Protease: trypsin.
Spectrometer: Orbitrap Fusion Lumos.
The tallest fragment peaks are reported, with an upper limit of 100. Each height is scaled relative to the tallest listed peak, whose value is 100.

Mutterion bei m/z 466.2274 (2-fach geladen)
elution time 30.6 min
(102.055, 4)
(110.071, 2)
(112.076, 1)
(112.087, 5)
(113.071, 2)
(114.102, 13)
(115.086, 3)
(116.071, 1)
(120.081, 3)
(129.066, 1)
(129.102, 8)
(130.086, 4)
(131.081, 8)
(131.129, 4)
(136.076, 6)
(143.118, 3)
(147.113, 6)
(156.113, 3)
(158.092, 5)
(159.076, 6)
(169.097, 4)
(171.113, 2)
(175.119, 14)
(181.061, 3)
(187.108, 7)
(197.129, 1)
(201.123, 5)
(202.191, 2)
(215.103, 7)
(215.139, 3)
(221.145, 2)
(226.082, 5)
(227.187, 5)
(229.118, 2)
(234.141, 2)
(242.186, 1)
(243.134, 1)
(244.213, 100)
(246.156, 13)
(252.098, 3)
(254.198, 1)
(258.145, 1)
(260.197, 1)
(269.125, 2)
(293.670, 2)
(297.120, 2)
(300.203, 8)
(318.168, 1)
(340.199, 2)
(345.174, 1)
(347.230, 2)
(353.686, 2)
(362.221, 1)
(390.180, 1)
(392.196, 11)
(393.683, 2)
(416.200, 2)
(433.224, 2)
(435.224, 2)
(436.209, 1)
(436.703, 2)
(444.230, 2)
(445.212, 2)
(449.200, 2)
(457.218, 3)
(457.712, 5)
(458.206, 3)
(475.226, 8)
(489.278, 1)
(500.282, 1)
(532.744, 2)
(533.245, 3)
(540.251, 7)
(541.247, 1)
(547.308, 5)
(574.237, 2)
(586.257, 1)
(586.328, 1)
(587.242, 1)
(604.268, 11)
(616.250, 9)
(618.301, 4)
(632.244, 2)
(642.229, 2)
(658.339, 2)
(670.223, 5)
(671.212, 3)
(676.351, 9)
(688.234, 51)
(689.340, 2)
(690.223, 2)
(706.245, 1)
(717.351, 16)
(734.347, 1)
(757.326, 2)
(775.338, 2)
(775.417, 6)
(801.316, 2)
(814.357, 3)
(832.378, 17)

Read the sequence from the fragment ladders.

The precursor m/z of 466.2274 at charge 2+ translates to a neutral mass of 930.440 Da.

Start at 19.018 (water plus a proton) and follow the y series from the C-terminus:
y1 175.119: +156.101 = R
y2 246.156: +71.037 = A
y4 475.226: +229.070 = perhaps D + N (order unknown)
y5 604.268: +129.042 = E
y6 717.351: +113.083 = L/I
y7 832.378: +115.027 = D
From: last y ion; to: whole peptide (MH+); difference: 99.07 = V

Partial sequence: VDLE[gap 229.070]AR. L = Leu or Ile.

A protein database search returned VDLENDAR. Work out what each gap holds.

229.070 = ND (calculated 229.070)
Calculated mass 930.441 Da; observed 930.440 Da.

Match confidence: almost certain, 99%
Peaks accounted for:
102.055,Imm-E
112.087,Imm-R-NH3
158.092,y1-NH3
175.119,y1
187.108,a2
215.103,b2
246.156,y2
457.218,precursor-H2O(2+)
457.712,precursor-NH3(2+)
475.226,y4
586.257,y5-H2O
587.242,y5-NH3
604.268,y5
717.351,y6
832.378,y7